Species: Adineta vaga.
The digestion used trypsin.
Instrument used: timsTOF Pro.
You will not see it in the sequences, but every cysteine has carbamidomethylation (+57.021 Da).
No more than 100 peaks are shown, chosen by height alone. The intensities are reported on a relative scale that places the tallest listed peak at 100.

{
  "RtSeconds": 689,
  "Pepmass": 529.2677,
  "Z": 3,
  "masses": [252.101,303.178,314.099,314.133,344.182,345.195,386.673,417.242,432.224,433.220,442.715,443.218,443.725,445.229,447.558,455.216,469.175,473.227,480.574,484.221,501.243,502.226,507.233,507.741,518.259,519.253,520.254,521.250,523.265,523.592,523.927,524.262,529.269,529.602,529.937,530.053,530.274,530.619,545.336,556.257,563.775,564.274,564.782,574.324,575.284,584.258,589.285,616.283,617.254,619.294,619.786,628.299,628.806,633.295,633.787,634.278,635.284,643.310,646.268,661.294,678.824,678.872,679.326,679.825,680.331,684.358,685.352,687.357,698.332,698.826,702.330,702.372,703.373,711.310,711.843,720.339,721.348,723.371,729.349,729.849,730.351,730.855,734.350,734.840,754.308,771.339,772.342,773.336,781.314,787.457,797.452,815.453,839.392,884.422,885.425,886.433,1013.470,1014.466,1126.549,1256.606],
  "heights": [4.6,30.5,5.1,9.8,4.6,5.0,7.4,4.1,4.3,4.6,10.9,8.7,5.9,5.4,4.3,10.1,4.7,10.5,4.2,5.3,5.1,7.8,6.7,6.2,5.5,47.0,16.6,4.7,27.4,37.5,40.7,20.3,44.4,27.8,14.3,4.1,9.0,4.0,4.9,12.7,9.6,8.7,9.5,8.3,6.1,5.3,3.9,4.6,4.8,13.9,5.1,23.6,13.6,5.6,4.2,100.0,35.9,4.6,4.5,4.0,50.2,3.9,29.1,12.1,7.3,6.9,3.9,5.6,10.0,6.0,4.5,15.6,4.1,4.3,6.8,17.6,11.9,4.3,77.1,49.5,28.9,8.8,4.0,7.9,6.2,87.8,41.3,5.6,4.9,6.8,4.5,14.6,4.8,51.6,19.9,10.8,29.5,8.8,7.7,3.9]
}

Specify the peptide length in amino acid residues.
13 residues in total.

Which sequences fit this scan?
KTTELELHDSEQR
Reliability: 99%

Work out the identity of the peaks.
303.178 [y2]; 344.182 [internal TEL]; 432.224 [y3]; 442.715 [y7 2+]; 443.218 [y7 2+ M+1]; 445.229 [internal TTEL]; 473.227 [internal TELE]; 501.243 [y4-H2O]; 502.226 [y4-NH3]; 507.233 [y8 2+]; 519.253 [y4]; 520.254 [y4 M+1]; 523.265 [p-H2O 3+]; 523.592 [p-NH3 3+]; 523.927 [p-NH3 3+ M+1]; 524.262 [p-NH3 3+ M+2]; 529.269 [p 3+]; 529.602 [p 3+ M+1]; 529.937 [p 3+ M+2]; 530.274 [p 3+ M+3]; 563.775 [y9 2+]; 564.274 [y9 2+ M+1]; 617.254 [y5-NH3]; 619.294 [y10-H2O 2+]; 619.786 [y10-NH3 2+]; 628.299 [y10 2+]; 628.806 [y10 2+ M+1]; 634.278 [y5]; 635.284 [y5 M+1]; 678.824 [y11 2+]; 679.326 [y11 2+ M+1]; 679.825 [y11 2+ M+2]; 680.331 [y11 2+ M+3]; 684.358 [b6-H2O]; 702.372 [b6]; 703.373 [b6 M+1]; 720.339 [y12-H2O 2+]; 729.349 [y12 2+]; 729.849 [y12 2+ M+1]; 730.351 [y12 2+ M+2]; 730.855 [y12 2+ M+3]; 754.308 [y6-NH3]; 771.339 [y6]; 772.342 [y6 M+1]; 787.457 [a7]; 815.453 [b7]; 884.422 [y7]; 885.425 [y7 M+1]; 886.433 [y7 M+2]; 1013.470 [y8]; 1014.466 [y8 M+1]; 1126.549 [y9]

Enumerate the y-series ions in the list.
y2, y3, y4, y5, y6, y7, y8, y9, y10, y11 and y12.

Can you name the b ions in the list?
b6 and b7.